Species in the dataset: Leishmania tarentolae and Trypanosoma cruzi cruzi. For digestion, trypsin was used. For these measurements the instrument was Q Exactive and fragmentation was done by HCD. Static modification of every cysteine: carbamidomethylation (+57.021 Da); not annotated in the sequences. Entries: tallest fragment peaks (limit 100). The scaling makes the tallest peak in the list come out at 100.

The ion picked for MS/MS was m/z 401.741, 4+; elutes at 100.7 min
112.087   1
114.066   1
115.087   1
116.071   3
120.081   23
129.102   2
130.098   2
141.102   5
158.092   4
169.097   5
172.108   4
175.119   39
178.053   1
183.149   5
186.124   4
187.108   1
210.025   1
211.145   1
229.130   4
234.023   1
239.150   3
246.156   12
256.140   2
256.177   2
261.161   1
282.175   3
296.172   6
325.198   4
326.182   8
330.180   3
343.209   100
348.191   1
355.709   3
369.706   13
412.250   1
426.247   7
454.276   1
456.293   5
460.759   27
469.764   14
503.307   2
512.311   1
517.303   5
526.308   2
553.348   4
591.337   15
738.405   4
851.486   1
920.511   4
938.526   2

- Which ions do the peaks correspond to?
  y1+ +R 175.119 | y2+ +A 246.156 | y3+ +P 343.209 | y3++ 172.108 | y4+ +L 456.293 | y5+ +P 553.348 | b2+ +VR 256.177 | b4+ +PT 454.276 | b5+ +H 591.337 | b5++ 296.172 | b6+ +F 738.405 | b6++ 369.706 | b7+ +L 851.486 | b7++ 426.247 | b8+ +S 938.526 | b8++ 469.764 | b9++ +L 526.308 | y1-NH3+ 158.092 | y2-NH3+ 229.130 | y3-H2O+ 325.198 | y3-NH3+ 326.182 | b2-NH3+ 239.150 | b2-NH3++ 120.081 | b8-H2O+ 920.511 | b8-H2O++ 460.759 | b9-H2O++ 517.303 | internal-PA-CO 141.102 | internal-PA 169.097 | internal-LP-CO 183.149 | internal-LP 211.145 | internal-FL 261.161 | internal-FLS-H2O 330.180 | internal-FLS 348.191 | immonium R-NH3 112.087

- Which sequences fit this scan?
  VRPTHFLSLPLPAR, secure